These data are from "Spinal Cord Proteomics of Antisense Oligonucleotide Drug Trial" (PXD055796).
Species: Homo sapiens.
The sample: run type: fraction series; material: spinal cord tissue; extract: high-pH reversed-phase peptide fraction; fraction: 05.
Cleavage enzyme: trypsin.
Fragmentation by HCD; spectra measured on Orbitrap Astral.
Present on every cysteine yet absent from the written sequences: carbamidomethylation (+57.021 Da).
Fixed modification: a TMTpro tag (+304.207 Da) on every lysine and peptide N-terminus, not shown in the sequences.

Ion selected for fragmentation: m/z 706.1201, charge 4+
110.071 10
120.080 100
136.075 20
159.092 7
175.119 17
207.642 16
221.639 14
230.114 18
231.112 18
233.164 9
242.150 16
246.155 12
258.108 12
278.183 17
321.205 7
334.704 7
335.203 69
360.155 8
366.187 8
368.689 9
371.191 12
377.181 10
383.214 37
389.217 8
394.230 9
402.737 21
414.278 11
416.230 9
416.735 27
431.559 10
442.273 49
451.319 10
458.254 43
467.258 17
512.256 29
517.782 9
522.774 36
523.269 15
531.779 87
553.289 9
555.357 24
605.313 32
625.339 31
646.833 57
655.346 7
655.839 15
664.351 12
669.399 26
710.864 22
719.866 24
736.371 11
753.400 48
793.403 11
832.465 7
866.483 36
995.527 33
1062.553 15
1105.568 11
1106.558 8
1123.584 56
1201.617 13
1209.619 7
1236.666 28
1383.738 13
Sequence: HLNYTEFTQFLQELQLEHAR (almost certain, 99%)
Modifications: only the fixed ones | Chemical formula: C122[13C]7H194N32[15N]2O37 | Calculated monoisotopic mass: 2820.4520 Da | Explained intensity: 88% | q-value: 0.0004 | Protein's organism: Homo sapiens | Neutral mass: 2820.451 Da | Order not shown by the fragments: none
Ion assignments: 110.071 -> imm(H) | 120.080 -> imm(F) | 136.075 -> imm(Y) | 175.119 -> y1 | 221.639 -> b1^2+ | 230.114 -> internal TQ | 242.150 -> internal LQ | 246.155 -> y2 | 258.108 -> internal QE | 278.183 -> b2^2+ | 335.203 -> b3^2+ | 366.187 -> y3-NH3 | 368.689 -> y6-NH3^2+ | 371.191 -> internal LQE | 377.181 -> internal FTQ | 383.214 -> y3 | 389.217 -> internal QFL | 414.278 -> a1 | 416.735 -> b4^2+ | 442.273 -> b1 | 458.254 -> b5-H2O^2+ | 467.258 -> b5^2+ | 512.256 -> y4 | 522.774 -> b6-H2O^2+ | 523.269 -> b6-NH3^2+ | 531.779 -> b6^2+ | 553.289 -> y9-H2O^2+ | 555.357 -> b2 | 605.313 -> b7^2+ | 625.339 -> y5 | 646.833 -> b8-H2O^2+ | 655.839 -> b8^2+ | 669.399 -> b3 | 710.864 -> b9-H2O^2+ | 719.866 -> b9^2+ | 736.371 -> y6-NH3 | 753.400 -> y6 | 793.403 -> b10^2+ | 832.465 -> b4 | 866.483 -> y7 | 995.527 -> y8 | 1062.553 -> b6 | 1105.568 -> y9-H2O | 1106.558 -> y9-NH3 | 1123.584 -> y9 | 1209.619 -> b7 | 1236.666 -> y10 | 1383.738 -> y11